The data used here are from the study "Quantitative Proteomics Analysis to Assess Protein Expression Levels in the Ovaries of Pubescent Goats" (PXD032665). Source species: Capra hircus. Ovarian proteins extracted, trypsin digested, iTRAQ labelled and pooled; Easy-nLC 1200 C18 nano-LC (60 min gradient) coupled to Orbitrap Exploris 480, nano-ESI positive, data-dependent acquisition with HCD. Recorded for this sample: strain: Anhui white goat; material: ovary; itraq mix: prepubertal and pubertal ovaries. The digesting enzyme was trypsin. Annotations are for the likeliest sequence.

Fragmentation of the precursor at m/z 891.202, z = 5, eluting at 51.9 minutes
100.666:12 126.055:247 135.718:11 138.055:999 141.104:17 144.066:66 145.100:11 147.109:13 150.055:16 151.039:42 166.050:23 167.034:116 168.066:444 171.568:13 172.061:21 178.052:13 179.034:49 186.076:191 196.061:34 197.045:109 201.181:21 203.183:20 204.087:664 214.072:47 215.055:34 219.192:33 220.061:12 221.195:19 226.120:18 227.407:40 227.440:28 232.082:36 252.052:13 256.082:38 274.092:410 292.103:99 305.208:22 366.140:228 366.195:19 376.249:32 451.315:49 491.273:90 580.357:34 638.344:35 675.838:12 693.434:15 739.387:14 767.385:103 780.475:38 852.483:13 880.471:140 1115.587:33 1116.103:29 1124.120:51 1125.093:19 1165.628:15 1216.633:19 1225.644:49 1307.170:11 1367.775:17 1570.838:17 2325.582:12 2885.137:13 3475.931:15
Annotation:
y1+	451.315
y2+	580.357
y3+	693.434
y4+	780.475
b1+	376.249
b2+	491.273
b3+	638.344
b4+	767.385
b5+	880.471
a4+	739.387
HexNAc fragment oxonium	138.055
HexNAc fragment oxonium	144.066
HexNAc-2H2O oxonium	168.066
HexNAc-H2O oxonium	186.076
HexNAc oxonium	204.087
NeuAc-H2O oxonium	274.092
NeuAc oxonium	292.103
HexHexNAc oxonium	366.140
Y0++	1124.120
Y1++	1225.644
int. PQ	226.120
Top candidate: [iTRAQ8plex]-ADFELPQN[Glycan:HexNAc4Hex5NeuAc2]FTSLEK[iTRAQ8plex]
Confidence in the match: probable
Also possible: none
Mods: an iTRAQ 8-plex tag on the N-terminus, an N-glycan of composition HexNAc4Hex5NeuAc2 on N8 and an iTRAQ 8-plex tag on K14
Calculated monoisotopic mass: 4450.9769 Da
Protein: Lipid-binding serum glycoprotein N-terminal domain-containing protein (A0A8C2P7J3)
Residues: 14-27
Organism: Capra hircus